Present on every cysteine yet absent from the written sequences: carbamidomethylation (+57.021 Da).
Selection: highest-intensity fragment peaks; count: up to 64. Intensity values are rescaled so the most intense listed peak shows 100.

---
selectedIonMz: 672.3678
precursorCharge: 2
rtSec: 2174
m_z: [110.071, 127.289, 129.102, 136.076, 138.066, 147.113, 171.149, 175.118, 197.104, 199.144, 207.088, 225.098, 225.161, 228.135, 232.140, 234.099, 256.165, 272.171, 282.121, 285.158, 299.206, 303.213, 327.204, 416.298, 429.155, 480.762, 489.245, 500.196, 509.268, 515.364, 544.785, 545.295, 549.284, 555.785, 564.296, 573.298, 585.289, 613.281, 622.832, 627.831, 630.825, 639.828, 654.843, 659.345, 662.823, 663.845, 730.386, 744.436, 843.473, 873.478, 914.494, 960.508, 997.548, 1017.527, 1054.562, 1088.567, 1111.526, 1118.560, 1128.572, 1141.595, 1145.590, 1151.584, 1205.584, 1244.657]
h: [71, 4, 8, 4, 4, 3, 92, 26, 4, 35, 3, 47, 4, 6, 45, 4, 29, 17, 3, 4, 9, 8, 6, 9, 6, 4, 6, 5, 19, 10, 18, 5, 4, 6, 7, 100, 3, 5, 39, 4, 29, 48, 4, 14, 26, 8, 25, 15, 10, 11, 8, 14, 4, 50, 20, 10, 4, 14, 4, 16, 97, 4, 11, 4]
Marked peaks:
175.118  y1
303.213  y2
416.298  y3
515.364  y4
744.436  y6
873.478  y7
960.508  y8
480.762  y8^2
1017.527  y9
509.268  y9^2
1088.567  y10
544.785  y10^2
1145.590  y11
573.298  y11^2
1244.657  y12
622.832  y12^2
199.144  b2
256.165  b3
327.204  b4
1128.572  y11-NH3
564.296  y11-H2O^2
171.149  a2
299.206  a4
228.135  internal VGA
285.158  internal VGAG
What it could be:
1. VVGAGSENDVLKR - 99%
Precursor mass error: +0.4 ppm; Intensity explained: 55%; Backbone bonds with an ion: 11 of 12; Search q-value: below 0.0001; Observed mass: 1342.721 Da; Order not fixed by the main ion series: N8-D9
Probable co-eluting peptide: HSGM(ox)AIAGLAADGR [z=2] - b2 225.098, y2 232.140, b3 282.121, b4 429.155, y7 659.345, y8 730.386, y12 1118.560, y13 1205.584

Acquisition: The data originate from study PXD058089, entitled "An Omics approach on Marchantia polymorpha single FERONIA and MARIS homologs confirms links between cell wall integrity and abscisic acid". The sample was prepared from Marchantia polymorpha. Sample conditions: run type: fraction series; material: thallus with rhizoids; pooled conditions: Tak-1, Tak-2, Mpfer-1, Mpmri-1; extract: strong cation exchange fractionation; fraction: SCX fraction 8. The peptides result from digestion with trypsin. The measurements used Q Exactive Plus as the mass spectrometer and HCD for fragmentation.